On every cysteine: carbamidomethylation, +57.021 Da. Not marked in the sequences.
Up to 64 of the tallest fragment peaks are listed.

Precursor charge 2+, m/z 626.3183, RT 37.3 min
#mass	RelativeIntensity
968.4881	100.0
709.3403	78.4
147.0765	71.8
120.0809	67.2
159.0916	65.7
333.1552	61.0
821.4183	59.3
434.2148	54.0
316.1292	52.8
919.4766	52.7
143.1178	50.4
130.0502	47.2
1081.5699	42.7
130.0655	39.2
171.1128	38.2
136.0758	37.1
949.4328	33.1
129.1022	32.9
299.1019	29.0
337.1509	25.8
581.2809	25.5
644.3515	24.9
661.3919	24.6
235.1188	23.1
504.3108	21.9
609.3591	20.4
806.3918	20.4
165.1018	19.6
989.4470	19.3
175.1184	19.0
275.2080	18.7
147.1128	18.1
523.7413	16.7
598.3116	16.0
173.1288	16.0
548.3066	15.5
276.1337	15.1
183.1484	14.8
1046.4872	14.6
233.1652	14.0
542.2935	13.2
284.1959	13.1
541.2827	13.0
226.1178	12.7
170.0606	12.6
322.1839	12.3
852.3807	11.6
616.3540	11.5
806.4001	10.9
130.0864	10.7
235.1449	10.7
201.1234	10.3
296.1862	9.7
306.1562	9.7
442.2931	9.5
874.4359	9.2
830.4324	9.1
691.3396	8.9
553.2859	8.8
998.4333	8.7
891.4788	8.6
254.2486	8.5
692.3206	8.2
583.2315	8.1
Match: FQPHAQPIWQ
Certainty: 0.99
Modifications: none
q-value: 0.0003
Protein match: Papilin (PAPLN, O95428)
Protein positions: 1269-1278
Taxon: Homo sapiens
Explained peaks: {"120.0809": "imm. F", "130.0502": "y1-NH3", "147.0765": "y1", "159.0916": "imm. W", "276.1337": "b2", "306.1562": "internal PHA", "316.1292": "y2-NH3", "333.1552": "y2", "434.2148": "internal QPHA", "553.2859": "b9++", "581.2809": "b5", "644.3515": "internal PHAQPI", "692.3206": "b6-NH3", "709.3403": "b6", "806.3918": "b7", "891.4788": "a8", "919.4766": "b8"}
Likely interfering peptide: AVIFCLSADKK (2+), giving y1 147.1128, b2 171.1128, y2 275.2080, b3 284.1959, y5 548.3066, y7 821.4183, y8 968.4881, y9 1081.5699

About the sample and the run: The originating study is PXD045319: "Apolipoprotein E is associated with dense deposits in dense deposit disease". The sample under study is from Homo sapiens. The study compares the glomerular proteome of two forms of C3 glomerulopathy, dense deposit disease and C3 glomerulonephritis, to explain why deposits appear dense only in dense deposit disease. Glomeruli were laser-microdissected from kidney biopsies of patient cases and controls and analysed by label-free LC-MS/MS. Sample conditions: material: laser-microdissected glomeruli (FFPE kidney biopsy). The protein sample was treated with trypsin for digestion.